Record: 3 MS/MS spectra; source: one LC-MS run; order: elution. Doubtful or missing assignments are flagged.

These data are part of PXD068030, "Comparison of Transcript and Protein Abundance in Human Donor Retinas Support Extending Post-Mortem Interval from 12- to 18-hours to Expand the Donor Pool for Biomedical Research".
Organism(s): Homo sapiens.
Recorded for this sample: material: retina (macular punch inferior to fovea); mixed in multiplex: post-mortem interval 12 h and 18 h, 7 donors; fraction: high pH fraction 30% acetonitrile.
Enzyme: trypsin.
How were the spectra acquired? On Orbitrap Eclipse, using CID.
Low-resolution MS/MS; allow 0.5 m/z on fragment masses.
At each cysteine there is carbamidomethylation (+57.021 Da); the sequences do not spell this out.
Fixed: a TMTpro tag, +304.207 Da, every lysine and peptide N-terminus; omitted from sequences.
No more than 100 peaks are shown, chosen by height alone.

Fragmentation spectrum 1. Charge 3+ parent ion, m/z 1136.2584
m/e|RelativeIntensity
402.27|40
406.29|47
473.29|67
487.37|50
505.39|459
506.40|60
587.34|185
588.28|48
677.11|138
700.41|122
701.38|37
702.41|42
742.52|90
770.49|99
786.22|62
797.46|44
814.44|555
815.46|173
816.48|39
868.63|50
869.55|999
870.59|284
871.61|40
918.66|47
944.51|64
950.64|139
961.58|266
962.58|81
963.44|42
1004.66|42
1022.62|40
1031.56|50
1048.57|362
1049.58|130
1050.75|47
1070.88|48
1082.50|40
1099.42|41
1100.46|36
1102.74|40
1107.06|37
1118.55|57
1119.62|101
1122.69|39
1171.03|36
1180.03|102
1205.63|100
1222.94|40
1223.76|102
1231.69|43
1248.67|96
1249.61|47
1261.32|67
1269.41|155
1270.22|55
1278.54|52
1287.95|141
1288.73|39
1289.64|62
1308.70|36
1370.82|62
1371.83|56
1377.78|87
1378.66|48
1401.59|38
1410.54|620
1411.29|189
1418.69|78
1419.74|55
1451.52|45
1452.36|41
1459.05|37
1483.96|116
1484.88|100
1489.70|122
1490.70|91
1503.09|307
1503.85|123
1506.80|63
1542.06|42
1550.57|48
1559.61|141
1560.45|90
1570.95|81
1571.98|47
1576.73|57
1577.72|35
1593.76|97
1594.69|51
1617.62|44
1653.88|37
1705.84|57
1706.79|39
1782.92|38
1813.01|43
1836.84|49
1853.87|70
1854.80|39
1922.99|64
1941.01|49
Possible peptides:
  TVPPAVPGVTFLSGGQSEEEASFNLNAINR at M+1	70%
  TVPPAVPGVTFLSGGQSEEEASFN[Deamidated]LNAINR	5%
  TVPPAVPGVTFLSGGQ[Deamidated]SEEEASFNLNAINR	5%
Annotation (first sequence): 402.27 is y3, 473.29 is y4, 587.34 is y5, 700.41 is y6, 814.44 is y7, 961.58 is y8, 1048.57 is y9, 1119.62 is y10, 1248.67 is y11, 1377.78 is y12, 1506.80 is y13, 1593.76 is y14, 918.66 is y17++, 1922.99 is y18, 1269.41 is y24++, 406.29 is b1, 505.39 is b2, 770.49 is b5, 869.55 is b6, 1122.69 is b9, 1223.76 is b10, 1370.82 is b11, 1483.96 is b12, 1570.95 is b13, 1813.01 is b16, 950.64 is b17++, 1180.03 is b21++, 1410.54 is b25++, 1503.09 is b27++, 1559.61 is b28++, 944.51 is y8-NH3, 1031.56 is y9-NH3, 1231.69 is y11-NH3, 1489.70 is y13-NH3, 1576.73 is y14-NH3, 487.37 is b2-H2O, 1287.95 is b23-H2O++, 742.52 is a5 or b12++, 506.40 is b2 13C, 588.28 is y5 13C, 701.38 is y6 13C, 815.46 is y7 13C, 870.59 is b6 13C, 962.58 is y8 13C, 1049.58 is y9 13C, 1249.61 is y11 13C, 1371.83 is b11 13C, 1378.66 is y12 13C, 1484.88 is b12 13C, 1490.70 is y13-NH3 13C, 1571.98 is b13 13C, 1577.72 is y14-NH3 13C, 1594.69 is y14 13C

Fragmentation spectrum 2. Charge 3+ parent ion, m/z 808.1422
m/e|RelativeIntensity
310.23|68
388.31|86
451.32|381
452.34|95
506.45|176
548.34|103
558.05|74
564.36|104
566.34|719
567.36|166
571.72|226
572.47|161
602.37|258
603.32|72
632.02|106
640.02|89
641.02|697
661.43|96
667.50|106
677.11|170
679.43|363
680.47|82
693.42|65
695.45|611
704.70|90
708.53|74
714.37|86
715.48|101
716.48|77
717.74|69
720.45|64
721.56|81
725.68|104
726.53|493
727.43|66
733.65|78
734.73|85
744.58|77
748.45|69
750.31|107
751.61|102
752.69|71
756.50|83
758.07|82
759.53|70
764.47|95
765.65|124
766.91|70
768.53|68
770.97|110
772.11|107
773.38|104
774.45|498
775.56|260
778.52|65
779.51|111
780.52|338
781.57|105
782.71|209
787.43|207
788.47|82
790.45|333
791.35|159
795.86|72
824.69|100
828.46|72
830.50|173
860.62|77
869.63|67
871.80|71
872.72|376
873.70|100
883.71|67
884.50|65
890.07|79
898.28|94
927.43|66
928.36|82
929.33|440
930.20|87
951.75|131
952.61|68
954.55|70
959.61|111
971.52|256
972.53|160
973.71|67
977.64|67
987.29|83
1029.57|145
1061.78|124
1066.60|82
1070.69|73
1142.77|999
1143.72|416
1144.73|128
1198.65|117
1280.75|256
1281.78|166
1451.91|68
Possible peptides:
  ELNLPTGIPIVYELDK	99%
Annotation: 451.32 is y1, 566.34 is y2, 679.43 is y3, 971.52 is y5, 1070.69 is y6, 1280.75 is y8, 641.02 is y8++, 774.45 is b4, 1029.57 is b7, 1142.77 is b8, 677.11 is b10++, 1451.91 is b11, 726.53 is b11++, 872.72 is b13++, 929.33 is b14++, 548.34 is y2-H2O, 790.45 is y4-H2O, 632.02 is y8-H2O++, 756.50 is b4-H2O, 977.64 is b15-H2O++, 661.43 is b3 or y3-H2O, 452.34 is y1 13C, 567.36 is y2 13C, 680.47 is y3 13C, 775.56 is b4 13C, 791.35 is y4-H2O 13C, 1143.72 is b8 13C, 1281.78 is y8 13C

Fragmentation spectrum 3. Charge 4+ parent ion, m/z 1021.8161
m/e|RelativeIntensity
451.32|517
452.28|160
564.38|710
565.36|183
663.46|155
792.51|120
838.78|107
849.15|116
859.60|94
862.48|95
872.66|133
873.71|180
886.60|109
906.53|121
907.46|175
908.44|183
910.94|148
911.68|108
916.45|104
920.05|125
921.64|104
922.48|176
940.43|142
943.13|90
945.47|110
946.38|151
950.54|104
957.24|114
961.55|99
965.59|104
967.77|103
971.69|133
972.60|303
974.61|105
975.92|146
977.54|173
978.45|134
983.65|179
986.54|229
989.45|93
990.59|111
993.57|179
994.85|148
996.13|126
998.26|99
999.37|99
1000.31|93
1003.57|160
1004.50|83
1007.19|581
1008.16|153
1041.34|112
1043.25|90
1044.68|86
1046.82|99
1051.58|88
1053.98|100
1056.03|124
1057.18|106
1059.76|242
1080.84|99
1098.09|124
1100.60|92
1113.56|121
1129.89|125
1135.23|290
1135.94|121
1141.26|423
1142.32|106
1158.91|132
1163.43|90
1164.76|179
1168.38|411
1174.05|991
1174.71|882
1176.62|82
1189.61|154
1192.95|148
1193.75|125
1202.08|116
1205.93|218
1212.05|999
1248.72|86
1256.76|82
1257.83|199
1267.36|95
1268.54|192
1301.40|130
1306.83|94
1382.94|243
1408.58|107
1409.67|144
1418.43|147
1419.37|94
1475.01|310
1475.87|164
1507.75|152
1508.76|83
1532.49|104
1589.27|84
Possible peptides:
  VYLASLETLDNGKPFQESYALDLDEVIK at M+1	95%
Annotation: 451.32 is y1, 564.38 is y2, 663.46 is y3, 792.51 is y4, 907.46 is y5, 1248.72 is y8, 1409.67 is b10, 1007.19 is b13++, 1257.83 is b17++, 1301.40 is b18++, 1382.94 is b19++, 1418.43 is b20++, 1475.01 is b21++, 1532.49 is b22++, 1003.57 is y6-NH3, 452.28 is y1 13C, 565.36 is y2 13C, 1004.50 is y6-NH3 13C